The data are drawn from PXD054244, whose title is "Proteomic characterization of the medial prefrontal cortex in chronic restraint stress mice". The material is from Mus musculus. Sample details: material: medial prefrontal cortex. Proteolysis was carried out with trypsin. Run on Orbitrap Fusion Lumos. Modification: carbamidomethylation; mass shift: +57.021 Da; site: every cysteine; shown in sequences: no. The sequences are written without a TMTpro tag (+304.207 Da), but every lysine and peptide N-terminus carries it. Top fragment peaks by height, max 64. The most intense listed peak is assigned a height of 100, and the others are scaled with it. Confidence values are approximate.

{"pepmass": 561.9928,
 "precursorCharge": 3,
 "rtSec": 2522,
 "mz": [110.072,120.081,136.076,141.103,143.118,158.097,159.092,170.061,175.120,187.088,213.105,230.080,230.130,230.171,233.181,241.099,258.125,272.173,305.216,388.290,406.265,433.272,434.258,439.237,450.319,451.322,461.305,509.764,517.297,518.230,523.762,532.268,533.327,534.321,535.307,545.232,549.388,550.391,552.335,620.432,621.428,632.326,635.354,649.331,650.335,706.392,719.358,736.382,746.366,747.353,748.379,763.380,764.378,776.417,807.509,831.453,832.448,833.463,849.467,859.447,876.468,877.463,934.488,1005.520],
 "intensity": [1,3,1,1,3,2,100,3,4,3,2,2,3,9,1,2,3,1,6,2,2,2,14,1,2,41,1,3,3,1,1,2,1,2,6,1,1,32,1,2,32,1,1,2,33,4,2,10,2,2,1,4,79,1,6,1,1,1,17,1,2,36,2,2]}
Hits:
  ETDNLWAVK (confidence 0.99)
PTMs: only the fixed ones
Formula: C64[13C]14H124N14[15N]4O22
Calculated monoisotopic mass: 1682.9489 Da
Mass error: +4.6 ppm
Backbone bonds with an ion: 8 of 8
Measured neutral mass: 1682.957 Da
Residues the ladder does not order: none
Peaks accounted for:
ion	m/z
imm W	159.092
b4+	764.378
y1+	451.322
b5+	877.463
b3+	650.335
y3+	621.428
y2+	550.391
a5+	849.467
b1+	434.258
a4+	736.382
cleaved tag	305.216
b2+	535.307
y4+	807.509
int WA-CO	230.130
b2-H2O+	517.297
int WA	258.125
b4-H2O+	746.366
a1+	406.265
int DN	230.080
b4-NH3+	747.353
b3-H2O+	632.326
b5-H2O+	859.447